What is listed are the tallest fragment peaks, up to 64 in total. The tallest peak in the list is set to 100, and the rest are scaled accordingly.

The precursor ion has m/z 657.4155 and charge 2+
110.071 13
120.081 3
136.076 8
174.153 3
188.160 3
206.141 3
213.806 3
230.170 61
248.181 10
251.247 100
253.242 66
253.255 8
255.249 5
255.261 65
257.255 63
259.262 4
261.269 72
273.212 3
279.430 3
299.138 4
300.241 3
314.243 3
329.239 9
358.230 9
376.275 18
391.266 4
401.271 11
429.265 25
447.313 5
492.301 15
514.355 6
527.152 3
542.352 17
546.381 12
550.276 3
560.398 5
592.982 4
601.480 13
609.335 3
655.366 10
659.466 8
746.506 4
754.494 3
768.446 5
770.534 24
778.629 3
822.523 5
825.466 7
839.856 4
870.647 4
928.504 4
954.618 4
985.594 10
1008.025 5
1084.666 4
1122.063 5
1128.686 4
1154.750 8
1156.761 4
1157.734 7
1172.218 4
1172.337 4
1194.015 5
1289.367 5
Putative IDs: {"(tmt)-VYYIGLK(tmt)": 0.90}
Elemental formula: C59[13C]8H106N10[15N]2O14; Mass error: +0.3 ppm; Matched intensity: 20%; Bond coverage: 6 of 6; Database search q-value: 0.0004
Matched peaks: Y immonium (136.076), tag ion (230.170), b1 (329.239), y1 (376.275), b2 (492.301), y3 (546.381), b3 (655.366), y4 (659.466), b4 (768.446), y5 (822.523), b5 (825.466), y6 (985.594)
Likely co-fragmented peptide: (tmt)-AGAIPLLAK(tmt) [z=2] - b2 (358.230), b3 (429.265), y2 (447.313), b4 (542.352), y3 (560.398), y5 (770.534)

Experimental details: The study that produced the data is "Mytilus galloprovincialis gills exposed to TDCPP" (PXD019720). Sample species: Mytilus galloprovincialis. Recorded for this sample: run type: fraction series; material: gills; mixed conditions: control, solvent control (acetone) and TDCPP 10 µg/L at 7 and 28 days; extract: high pH reversed-phase peptide fraction; fraction: fraction 8. Proteins were subjected to digestion with trypsin. Instrument used: LTQ Orbitrap Elite.